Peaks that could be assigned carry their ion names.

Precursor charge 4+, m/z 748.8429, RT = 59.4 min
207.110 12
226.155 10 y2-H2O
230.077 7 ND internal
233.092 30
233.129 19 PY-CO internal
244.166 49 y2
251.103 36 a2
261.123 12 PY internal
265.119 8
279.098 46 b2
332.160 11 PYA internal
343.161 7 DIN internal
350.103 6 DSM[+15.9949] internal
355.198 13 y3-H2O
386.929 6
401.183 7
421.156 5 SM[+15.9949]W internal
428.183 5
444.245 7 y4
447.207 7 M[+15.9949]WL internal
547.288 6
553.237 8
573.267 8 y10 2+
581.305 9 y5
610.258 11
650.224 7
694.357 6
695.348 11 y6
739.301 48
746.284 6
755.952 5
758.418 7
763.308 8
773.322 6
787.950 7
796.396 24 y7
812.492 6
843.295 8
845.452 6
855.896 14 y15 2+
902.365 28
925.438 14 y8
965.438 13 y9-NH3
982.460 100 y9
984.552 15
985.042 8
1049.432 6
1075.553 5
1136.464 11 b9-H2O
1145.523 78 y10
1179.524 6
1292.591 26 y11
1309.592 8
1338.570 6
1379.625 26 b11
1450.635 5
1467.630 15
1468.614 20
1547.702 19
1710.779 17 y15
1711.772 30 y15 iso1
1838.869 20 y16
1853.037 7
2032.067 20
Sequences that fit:
1) YDINDSM[+15.9949]WLKPYASFYGETNHAEPK 99%
Modifications: oxidation on M7
Theoretical neutral mass: 2991.3385 Da
Order not shown by the fragments: Y1-D2, I3-L9, Y12-S14, A22-E23, P24-K25

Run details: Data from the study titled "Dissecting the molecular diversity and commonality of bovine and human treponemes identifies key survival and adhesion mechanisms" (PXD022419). The sample: organism: Treponema phagedenis; material: cell pellet. The proteins were cleaved with trypsin. Acquisition instrument: Q Exactive.